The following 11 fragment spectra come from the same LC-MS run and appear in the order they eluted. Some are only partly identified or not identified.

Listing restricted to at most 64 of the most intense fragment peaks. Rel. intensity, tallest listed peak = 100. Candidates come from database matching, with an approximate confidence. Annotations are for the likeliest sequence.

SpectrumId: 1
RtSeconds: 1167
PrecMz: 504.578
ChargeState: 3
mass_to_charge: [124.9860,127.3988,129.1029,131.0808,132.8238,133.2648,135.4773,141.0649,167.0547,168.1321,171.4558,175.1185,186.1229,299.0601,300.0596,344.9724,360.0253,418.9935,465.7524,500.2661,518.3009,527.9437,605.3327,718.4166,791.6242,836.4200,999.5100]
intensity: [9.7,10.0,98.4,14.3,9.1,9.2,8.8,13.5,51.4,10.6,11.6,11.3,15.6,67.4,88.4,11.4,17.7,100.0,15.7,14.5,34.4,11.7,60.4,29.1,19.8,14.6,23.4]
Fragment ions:
  175.1185 y1 +R
  518.3009 y4 +SQK
  605.3327 y5 +S
  718.4166 y6 +L
  465.7524 y8++ +PD
  999.5100 y9-H3PO4
  500.2661 y9-H3PO4++
  141.0649 b2-H2O
  131.0808 a2
Likeliest peptide: GTAGKS[Phospho]PDLSSQKR
Probability correct: 90%
Not ruled out: none

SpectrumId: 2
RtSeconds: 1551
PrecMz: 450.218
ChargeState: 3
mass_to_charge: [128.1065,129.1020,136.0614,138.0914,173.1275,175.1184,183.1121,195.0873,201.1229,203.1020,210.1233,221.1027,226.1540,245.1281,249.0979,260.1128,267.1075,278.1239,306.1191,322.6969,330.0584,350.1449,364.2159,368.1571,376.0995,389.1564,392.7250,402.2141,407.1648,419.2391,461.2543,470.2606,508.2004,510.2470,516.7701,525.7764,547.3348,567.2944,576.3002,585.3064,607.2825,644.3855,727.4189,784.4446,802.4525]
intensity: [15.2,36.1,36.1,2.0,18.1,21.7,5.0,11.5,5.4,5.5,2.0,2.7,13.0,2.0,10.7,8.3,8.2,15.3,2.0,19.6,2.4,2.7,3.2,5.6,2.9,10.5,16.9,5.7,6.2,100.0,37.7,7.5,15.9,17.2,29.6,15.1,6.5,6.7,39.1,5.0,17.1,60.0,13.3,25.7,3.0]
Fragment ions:
  175.1184 y1 +R
  419.2391 y3 +PF
  210.1233 y3++
  547.3348 y4 +K
  644.3855 y5 +P
  322.6969 y5++
  510.2470 y8++ +HGT[Phospho]
  201.1229 b2 +VT
  402.2141 y3-NH3
  727.4189 y6-H3PO4
  364.2159 y6-H3PO4++
  784.4446 y7-H3PO4
  392.7250 y7-H3PO4++
  461.2543 y8-H3PO4++
  525.7764 y9-H3PO4++
  576.3002 y10-H3PO4++
  183.1121 b2-H2O
  607.2825 b6-H3PO4
  173.1275 a2
  195.0873 internal-HG
  226.1540 internal-PK
  245.1281 internal-PF
  249.0979 internal-EH-H2O
  267.1075 internal-EH
  350.1449 internal-TEH-H2O
  368.1571 internal-TEH
  376.0995 internal-HGT[Phospho]
  389.1564 internal-T[Phospho]PK-H2O
  407.1648 internal-T[Phospho]PK
Likeliest peptide: VTEHGT[Phospho]PKPFR
Probability correct: 99%
Not ruled out: none

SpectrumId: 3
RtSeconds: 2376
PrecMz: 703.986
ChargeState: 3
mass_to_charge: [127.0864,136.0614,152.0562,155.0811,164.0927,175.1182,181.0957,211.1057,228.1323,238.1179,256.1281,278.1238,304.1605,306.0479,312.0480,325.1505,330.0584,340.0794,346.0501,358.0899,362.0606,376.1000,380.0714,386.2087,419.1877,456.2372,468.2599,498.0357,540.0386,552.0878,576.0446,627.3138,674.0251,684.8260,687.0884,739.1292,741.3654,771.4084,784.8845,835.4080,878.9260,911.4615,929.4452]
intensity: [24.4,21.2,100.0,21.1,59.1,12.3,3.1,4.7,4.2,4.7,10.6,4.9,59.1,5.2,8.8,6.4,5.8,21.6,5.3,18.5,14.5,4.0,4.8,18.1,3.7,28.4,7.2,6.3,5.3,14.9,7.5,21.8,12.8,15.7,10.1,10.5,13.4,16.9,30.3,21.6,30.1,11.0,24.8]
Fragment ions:
  175.1182 y1 +R
  304.1605 y2 +E
  419.1877 y3 +D
  771.4084 y6 +PVR
  386.2087 y6++
  155.0811 b2 +GP
  256.1281 b3 +T
  911.4615 y8-H3PO4
  456.2372 y8-H3PO4++
  627.3138 y11-H3PO4++
  684.8260 y12-H3PO4++
  741.3654 y13-H3PO4++
  784.8845 y14-H3PO4++
  835.4080 y15-H3PO4++
  878.9260 y16-H3PO4++
  929.4452 y17-H3PO4++
  238.1179 b3-H2O
  325.1505 b4-H2O
  127.0864 a2
  228.1323 a3
Likeliest peptide: GPTSTSIDNIDGT[Phospho]PVRDER
Probability correct: 99%
Not ruled out: none

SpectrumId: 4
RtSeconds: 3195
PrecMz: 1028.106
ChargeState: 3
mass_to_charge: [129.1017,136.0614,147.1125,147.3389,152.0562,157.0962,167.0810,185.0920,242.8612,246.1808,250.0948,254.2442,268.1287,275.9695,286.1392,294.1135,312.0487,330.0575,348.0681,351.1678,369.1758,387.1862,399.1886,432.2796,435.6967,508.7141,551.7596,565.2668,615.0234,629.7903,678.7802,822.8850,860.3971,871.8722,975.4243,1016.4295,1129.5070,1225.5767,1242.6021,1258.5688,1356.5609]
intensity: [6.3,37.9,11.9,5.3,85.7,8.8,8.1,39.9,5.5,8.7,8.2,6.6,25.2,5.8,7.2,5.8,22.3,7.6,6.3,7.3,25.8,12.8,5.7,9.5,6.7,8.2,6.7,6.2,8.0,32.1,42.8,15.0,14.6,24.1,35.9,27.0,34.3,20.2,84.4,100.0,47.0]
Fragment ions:
  147.1125 y1 +K
  246.1808 y2 +V
  432.2796 y4 +SV
  1356.5609 y12
  678.7802 y12++
  871.8722 y16++
  129.1017 y1-H2O
  387.1862 y7-H2O++
  860.3971 y8-H3PO4
  975.4243 y9-H3PO4
  1258.5688 y12-H3PO4
  629.7903 y12-H3PO4++
  822.8850 y16-H3PO4++
  1016.4295 b11-H3PO4
  508.7141 b11-H3PO4++
  1129.5070 b12-H3PO4
  1242.6021 b13-H3PO4
  157.0962 internal-PS-CO
  167.0810 internal-PS-H2O
  185.0920 internal-PS
  268.1287 internal-PST-H2O
  286.1392 internal-PST
  399.1886 internal-PSVD
Likeliest peptide: NKDSGS[Phospho]DTASAIIPSTTPSVDS[Phospho]DDESVVK
Probability correct: 20%
Not ruled out: NKDS[Phospho]GSDTASAIIPSTTPSVDS[Phospho]DDESVVK 20%; NKDSGSDTAS[Phospho]AIIPSTTPSVDS[Phospho]DDESVVK 20%; NKDSGSDT[Phospho]ASAIIPSTTPSVDS[Phospho]DDESVVK 15%
The doubt is over which residue is modified.

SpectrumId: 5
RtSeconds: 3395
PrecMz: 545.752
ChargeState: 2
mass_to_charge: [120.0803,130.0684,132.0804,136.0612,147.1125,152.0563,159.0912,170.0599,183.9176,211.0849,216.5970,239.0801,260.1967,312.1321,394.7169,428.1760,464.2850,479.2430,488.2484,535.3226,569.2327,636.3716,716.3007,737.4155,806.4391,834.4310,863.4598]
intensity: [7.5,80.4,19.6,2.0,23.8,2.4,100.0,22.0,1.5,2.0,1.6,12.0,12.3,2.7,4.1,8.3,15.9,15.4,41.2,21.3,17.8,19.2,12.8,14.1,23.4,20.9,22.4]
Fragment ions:
  147.1125 y1 +K
  260.1967 y2 +L
  464.2850 y4 +GF
  535.3226 y5 +A
  636.3716 y6 +T
  737.4155 y7 +T
  806.4391 y8-H3PO4
  120.0803 immonium F
  159.0912 immonium W
Likeliest peptide: WS[Phospho]TTAGFLK
Probability correct: 99%
Not ruled out: none

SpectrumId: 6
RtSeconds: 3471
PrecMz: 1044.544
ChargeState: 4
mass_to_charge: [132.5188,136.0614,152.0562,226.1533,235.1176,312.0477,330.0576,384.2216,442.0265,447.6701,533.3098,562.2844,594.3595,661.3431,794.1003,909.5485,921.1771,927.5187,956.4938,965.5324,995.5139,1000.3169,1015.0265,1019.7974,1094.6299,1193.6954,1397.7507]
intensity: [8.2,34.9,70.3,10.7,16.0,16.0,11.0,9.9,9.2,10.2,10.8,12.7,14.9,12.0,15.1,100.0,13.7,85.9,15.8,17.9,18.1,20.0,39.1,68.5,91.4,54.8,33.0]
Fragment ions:
  909.5485 y8
  1094.6299 y10 +NA
  1193.6954 y11 +V
  927.5187 y17++
  226.1533 b2 +KP
  384.2216 b4 +GT
  594.3595 b6 +PL
  1397.7507 b15-H3PO4
  235.1176 internal-PH
  661.3431 internal-PHVNNV
Likeliest peptide: KPGTPLPPPATS[Phospho]PSSPRPLS[Phospho]PVPHVNNVVNAPLSINIPR
Probability correct: 15%
Not ruled out: KPGTPLPPPATSPSS[Phospho]PRPLS[Phospho]PVPHVNNVVNAPLSINIPR 15%; KPGTPLPPPATS[Phospho]PSS[Phospho]PRPLSPVPHVNNVVNAPLSINIPR 10%
The doubt is over which residue is modified.

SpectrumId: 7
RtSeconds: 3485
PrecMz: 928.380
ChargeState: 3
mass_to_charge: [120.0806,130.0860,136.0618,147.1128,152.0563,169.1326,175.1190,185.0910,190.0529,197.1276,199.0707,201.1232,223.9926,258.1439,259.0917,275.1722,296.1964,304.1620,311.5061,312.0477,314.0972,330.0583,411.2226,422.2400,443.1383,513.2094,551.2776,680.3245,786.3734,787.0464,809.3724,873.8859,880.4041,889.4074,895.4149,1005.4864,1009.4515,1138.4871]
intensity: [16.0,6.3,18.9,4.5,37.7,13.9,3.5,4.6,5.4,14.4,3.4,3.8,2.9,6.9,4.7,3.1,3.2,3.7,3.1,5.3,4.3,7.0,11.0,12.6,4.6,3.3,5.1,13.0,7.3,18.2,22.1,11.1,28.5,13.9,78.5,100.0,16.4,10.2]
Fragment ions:
  147.1128 y1 +K
  275.1722 y2 +Q
  422.2400 y3 +F
  551.2776 y4 +E
  680.3245 y5 +E
  809.3724 y6 +E
  880.4041 y7 +A
  1009.4515 y8 +E
  1138.4871 y9 +E
  130.0860 y1-NH3
  258.1439 y2-NH3
  873.8859 y15-H3PO4++
  185.0910 b2-H2O
  296.1964 internal-PVV
  411.2226 internal-PVVD
  120.0806 immonium F
Likeliest peptide: TTQSMQDFPVVDS[Phospho]EEEAEEEFQK
Probability correct: 60%
Not ruled out: TT[Phospho]QSMQDFPVVDSEEEAEEEFQK 10%; T[Phospho]TQSMQDFPVVDSEEEAEEEFQK 10%; TTQS[Phospho]MQDFPVVDSEEEAEEEFQK 5%
The doubt is over which residue is modified.

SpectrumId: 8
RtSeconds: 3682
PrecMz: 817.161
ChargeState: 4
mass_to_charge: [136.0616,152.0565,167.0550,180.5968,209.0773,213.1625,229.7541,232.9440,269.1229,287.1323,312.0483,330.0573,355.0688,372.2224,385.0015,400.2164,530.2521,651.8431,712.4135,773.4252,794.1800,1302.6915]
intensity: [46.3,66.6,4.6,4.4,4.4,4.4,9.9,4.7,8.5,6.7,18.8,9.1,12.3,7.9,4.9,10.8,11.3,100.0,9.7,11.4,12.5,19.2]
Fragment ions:
  530.2521 y5
  1302.6915 y13
  651.8431 y13++
  287.1323 b4
  400.2164 b5 +L
  269.1229 b4-H2O
  372.2224 a5
Likeliest peptide: AGSALPGFANS[Phospho]PAGSTSVVLVPPAHGTLVPDGNK
Probability correct: 35%
Not ruled out: AGSALPGFANSPAGSTS[Phospho]VVLVPPAHGTLVPDGNK 10%; AGSALPGFANSPAGS[Phospho]TSVVLVPPAHGTLVPDGNK 10%; AGSALPGFANSPAGST[Phospho]SVVLVPPAHGTLVPDGNK 5%
The doubt is over which residue is modified.

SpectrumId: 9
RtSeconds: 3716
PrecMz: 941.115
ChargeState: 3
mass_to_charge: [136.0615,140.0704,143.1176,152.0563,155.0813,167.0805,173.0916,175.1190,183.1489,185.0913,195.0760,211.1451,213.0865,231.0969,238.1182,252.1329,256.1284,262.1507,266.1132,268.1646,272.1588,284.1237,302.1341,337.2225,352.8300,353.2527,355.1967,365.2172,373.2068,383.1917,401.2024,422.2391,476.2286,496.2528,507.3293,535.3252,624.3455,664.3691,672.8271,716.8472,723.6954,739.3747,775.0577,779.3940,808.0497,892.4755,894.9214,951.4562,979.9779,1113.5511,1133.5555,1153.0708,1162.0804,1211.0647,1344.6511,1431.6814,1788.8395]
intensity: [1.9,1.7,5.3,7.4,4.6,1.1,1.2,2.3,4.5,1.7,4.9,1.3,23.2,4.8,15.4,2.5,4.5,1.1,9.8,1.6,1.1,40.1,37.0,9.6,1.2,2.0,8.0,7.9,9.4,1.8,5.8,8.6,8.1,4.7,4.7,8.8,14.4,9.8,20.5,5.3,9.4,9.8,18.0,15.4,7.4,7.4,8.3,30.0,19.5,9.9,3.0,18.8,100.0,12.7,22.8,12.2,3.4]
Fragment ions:
  175.1190 y1 +R
  262.1507 y2 +S
  496.2528 y4 +SF
  624.3455 y5 +K
  739.3747 y6 +D
  951.4562 y8 +PD
  476.2286 y8++
  1211.0647 y22++
  231.0969 b2 +ET
  302.1341 b3 +A
  401.2024 b4 +V
  1133.5555 y10-H3PO4
  1344.6511 y12-H3PO4
  672.8271 y12-H3PO4++
  1431.6814 y13-H3PO4
  1788.8395 y16-H3PO4
  894.9214 y16-H3PO4++
  979.9779 y18-H3PO4++
  1113.5511 y21-H3PO4++
  1162.0804 y22-H3PO4++
  213.0865 b2-H2O
  284.1237 b3-H2O
  383.1917 b4-H2O
  373.2068 a4
  155.0813 internal-PG
  167.0805 internal-SP-H2O
  173.0916 internal-TA
  183.1489 internal-PL-CO
  185.0913 internal-SP
  211.1451 internal-PL
  252.1329 internal-PGP
  268.1646 internal-AVP
  272.1588 internal-TAV
  365.2172 internal-PGPL
  422.2391 internal-PGPLG
  535.3252 internal-PGPLGI
Likeliest peptide: ETAVPGPLGIEDISPNLS[Phospho]PDDKSFSR
Probability correct: 99%
Not ruled out: none

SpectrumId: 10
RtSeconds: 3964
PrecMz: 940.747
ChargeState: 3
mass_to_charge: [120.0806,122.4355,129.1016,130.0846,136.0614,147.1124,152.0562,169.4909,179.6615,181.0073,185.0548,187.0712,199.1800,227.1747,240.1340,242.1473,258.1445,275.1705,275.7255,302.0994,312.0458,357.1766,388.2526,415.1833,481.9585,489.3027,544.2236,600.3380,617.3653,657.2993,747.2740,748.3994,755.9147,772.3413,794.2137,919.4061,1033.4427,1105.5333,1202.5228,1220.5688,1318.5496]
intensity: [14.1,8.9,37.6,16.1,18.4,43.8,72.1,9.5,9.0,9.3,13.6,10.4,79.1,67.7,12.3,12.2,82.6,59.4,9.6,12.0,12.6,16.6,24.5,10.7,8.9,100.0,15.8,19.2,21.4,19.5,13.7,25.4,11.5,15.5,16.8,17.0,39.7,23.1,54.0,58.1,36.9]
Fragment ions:
  147.1124 y1 +K
  275.1705 y2 +Q
  388.2526 y3 +I
  489.3027 y4 +T
  617.3653 y5 +Q
  748.3994 y6 +M
  1318.5496 y11
  227.1747 b2 +LL
  657.2993 b6
  772.3413 b7 +D
  919.4061 b8 +F
  1033.4427 b9 +N
  129.1016 y1-H2O
  130.0846 y1-NH3
  258.1445 y2-NH3
  600.3380 y5-NH3
  1105.5333 y10-H3PO4
  1220.5688 y11-H3PO4
  199.1800 a2
  187.0712 internal-GE
  242.1473 internal-IQ
  302.0994 internal-EDG
  357.1766 internal-LGDA
  415.1833 internal-LEDG
  120.0806 immonium F
Likeliest peptide: LLEDGEDFNLGDALDSS[Phospho]NSMQTIQK
Probability correct: 50%
Not ruled out: LLEDGEDFNLGDALDSSNS[Phospho]MQTIQK 30%; LLEDGEDFNLGDALDS[Phospho]SNSMQTIQK 20%
The doubt is over which residue is modified.

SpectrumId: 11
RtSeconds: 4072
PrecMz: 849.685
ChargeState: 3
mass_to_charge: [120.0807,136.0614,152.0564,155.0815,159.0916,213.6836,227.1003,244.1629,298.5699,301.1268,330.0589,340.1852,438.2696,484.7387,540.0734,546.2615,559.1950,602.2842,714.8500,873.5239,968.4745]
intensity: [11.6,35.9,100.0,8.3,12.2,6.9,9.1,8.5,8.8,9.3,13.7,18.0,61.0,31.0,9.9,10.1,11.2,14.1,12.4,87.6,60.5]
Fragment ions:
  546.2615 y4
  968.4745 y8
  484.7387 y8++
  301.1268 b2 +NW
  159.0916 immonium W
Likeliest peptide: NWYQSMIPQS[Phospho]PS[Phospho]PPLDEQNR
Probability correct: 35%
Not ruled out: NWYQS[Phospho]MIPQSPS[Phospho]PPLDEQNR 10%; NWYQS[Phospho]MIPQS[Phospho]PSPPLDEQNR 10%
The doubt is over which residue is modified.

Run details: The specimen is from Homo sapiens. Proteomic and phosphoproteomic profiling of a panel of AML, esophageal and hepatocellular carcinoma cell lines, each grown in three independent cultures, to train a machine learning model that ranks anti-cancer drugs by efficacy. Runs are basal profiles without drug treatment. Sample conditions: material: cancer cell line. The peptides come from proteins digested with trypsin. MS/MS acquired on Q Exactive Plus.